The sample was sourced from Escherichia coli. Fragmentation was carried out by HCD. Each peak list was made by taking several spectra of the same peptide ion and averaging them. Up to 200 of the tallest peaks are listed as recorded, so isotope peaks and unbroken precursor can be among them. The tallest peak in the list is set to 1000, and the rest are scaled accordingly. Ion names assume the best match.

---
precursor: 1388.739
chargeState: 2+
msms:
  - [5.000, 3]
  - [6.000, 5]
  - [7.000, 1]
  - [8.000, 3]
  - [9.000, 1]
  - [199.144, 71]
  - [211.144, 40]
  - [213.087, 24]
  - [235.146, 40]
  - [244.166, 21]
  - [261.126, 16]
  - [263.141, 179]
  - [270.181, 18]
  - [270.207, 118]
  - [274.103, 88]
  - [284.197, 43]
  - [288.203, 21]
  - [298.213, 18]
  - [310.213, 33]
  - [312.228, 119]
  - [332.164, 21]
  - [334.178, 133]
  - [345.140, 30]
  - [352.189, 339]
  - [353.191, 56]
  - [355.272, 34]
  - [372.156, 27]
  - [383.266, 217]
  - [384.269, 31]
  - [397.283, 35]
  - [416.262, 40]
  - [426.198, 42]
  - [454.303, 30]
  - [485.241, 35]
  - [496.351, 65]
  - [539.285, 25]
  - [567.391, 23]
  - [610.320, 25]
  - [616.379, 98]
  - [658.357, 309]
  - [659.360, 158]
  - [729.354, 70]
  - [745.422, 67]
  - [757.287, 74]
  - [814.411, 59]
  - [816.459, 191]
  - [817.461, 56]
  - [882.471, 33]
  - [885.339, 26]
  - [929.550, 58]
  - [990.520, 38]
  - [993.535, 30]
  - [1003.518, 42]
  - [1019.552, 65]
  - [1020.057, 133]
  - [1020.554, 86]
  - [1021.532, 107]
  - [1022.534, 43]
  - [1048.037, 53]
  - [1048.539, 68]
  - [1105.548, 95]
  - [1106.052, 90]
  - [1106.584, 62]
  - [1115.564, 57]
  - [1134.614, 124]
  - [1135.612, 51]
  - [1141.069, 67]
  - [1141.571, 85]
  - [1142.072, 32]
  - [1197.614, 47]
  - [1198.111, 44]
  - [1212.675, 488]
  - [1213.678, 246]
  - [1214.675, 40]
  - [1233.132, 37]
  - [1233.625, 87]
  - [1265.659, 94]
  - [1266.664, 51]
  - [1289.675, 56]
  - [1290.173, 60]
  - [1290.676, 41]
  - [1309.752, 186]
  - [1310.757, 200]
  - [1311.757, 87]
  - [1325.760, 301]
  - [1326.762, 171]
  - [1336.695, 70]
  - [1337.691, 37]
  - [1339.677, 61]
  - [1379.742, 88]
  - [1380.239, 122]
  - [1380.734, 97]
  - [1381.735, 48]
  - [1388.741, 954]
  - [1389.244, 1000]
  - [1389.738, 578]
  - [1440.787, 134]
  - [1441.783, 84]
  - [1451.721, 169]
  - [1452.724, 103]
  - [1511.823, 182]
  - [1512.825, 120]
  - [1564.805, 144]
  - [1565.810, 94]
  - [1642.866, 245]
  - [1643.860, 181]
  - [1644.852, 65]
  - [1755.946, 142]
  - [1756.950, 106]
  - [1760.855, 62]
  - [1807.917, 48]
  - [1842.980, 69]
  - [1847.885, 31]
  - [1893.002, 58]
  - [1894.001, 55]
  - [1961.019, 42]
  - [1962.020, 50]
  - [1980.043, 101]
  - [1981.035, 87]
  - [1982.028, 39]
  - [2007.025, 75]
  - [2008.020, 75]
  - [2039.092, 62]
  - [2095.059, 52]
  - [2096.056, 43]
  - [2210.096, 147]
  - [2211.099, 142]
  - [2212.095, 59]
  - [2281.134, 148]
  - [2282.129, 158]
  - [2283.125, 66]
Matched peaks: {"288.203": "y2", "416.262": "y3", "616.379": "y5", "745.422": "y6", "816.459": "y7", "929.550": "y8", "1212.675": "y10", "1325.760": "y11", "1440.787": "y12", "1511.823": "y13", "1642.866": "y14", "1755.946": "y15", "1893.002": "y16", "1980.043": "y17", "990.520": "y17^2+", "2095.059": "y18", "1048.037": "y18^2+", "2210.096": "y19", "1105.548": "y19^2+", "2281.134": "y20", "1141.069": "y20^2+", "1197.614": "y21^2+", "1233.132": "y22^2+", "1289.675": "y23^2+", "199.144": "b2", "312.228": "b3", "383.266": "b4", "496.351": "b5", "567.391": "b6", "1021.532": "b10", "1134.614": "b11", "1265.659": "b12", "1336.695": "b13", "1451.721": "b14", "1564.805": "b15", "1961.019": "b18", "1003.518": "b10-18", "1115.564": "b21-18^2+", "355.272": "a4", "993.535": "a10", "1379.742": "precursor-18^2+", "1388.741": "precursor^2+", "211.144": "internal LP", "284.197": "internal VLA", "298.213": "internal LAI", "397.283": "internal VLAI", "384.269": "b4 M+1", "817.461": "y7 M+1", "1022.534": "b10 M+1", "1048.539": "y18^2+ M+1", "1106.052": "y19^2+ M+1", "1135.612": "b11 M+1", "1141.571": "y20^2+ M+1", "1142.072": "y20^2+ M+2", "1198.111": "y21^2+ M+1", "1213.678": "y10 M+1", "1214.675": "y10 M+2", "1233.625": "y22^2+ M+1", "1266.664": "b12 M+1", "1290.173": "y23^2+ M+1", "1290.676": "y23^2+ M+2", "1326.762": "y11 M+1", "1337.691": "b13 M+1", "1380.239": "precursor-18^2+ M+1", "1380.734": "precursor-18^2+ M+2", "1389.244": "precursor^2+ M+1", "1389.738": "precursor^2+ M+2", "1441.783": "y12 M+1", "1452.724": "b14 M+1", "1512.825": "y13 M+1", "1565.810": "b15 M+1", "1643.860": "y14 M+1", "1644.852": "y14 M+2", "1756.950": "y15 M+1", "1894.001": "y16 M+1", "1962.020": "b18 M+1", "1981.035": "y17 M+1", "1982.028": "y17 M+2", "2096.056": "y18 M+1", "2211.099": "y19 M+1", "2212.095": "y19 M+2", "2282.129": "y20 M+1", "2283.125": "y20 M+2"}
Putative IDs:
- VVLAIAN[Deamidated]DSHLMADLPWIAESIQLR - 99%
Formula: C125H202N32O37S
Backbone bonds with an ion: 20 of 24
Taxon: Escherichia coli
Order not shown by the fragments: P16-W17, S21-I22, L24-R25